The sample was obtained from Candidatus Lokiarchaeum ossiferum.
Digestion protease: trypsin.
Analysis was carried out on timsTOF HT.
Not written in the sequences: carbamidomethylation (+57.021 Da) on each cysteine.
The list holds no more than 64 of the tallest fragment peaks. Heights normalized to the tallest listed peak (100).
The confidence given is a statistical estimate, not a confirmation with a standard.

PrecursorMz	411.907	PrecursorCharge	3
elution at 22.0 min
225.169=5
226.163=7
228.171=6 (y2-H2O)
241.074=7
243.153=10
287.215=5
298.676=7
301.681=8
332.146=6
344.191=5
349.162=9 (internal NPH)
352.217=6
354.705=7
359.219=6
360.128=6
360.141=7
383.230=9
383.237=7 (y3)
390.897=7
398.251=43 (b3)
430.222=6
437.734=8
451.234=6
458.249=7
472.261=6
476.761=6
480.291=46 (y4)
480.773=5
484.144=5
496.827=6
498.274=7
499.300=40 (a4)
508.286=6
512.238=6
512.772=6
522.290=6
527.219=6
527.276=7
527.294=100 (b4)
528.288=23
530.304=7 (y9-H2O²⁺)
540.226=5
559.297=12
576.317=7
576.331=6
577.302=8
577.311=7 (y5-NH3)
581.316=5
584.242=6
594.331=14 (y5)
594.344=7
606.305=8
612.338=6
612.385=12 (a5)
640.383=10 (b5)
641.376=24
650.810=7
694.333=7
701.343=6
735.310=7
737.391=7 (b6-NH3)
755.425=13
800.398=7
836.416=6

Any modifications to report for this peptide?
Negative.

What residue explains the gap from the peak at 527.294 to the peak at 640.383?
Observed 113.089, residue mass 113.084, matched to leucine or isoleucine (L/I).

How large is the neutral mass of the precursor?
1232.699 Da [(m/z − 1.00728) × 3].

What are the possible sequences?
#1 RLQELNPHVK (99%)

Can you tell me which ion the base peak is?
The peak at m/z 527.294 is b4: the first 4 residues (RLQE), charge 1+.

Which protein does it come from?
SAMP-activating enzyme E1 (NEF87_002973, A0ABY6HT46), residues 93 to 102.

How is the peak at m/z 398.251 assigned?
The ion at m/z 398.251 is b3, corresponding to the first 3 residues (RLQ), charge 1+.

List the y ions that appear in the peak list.
y3, y4 and y5.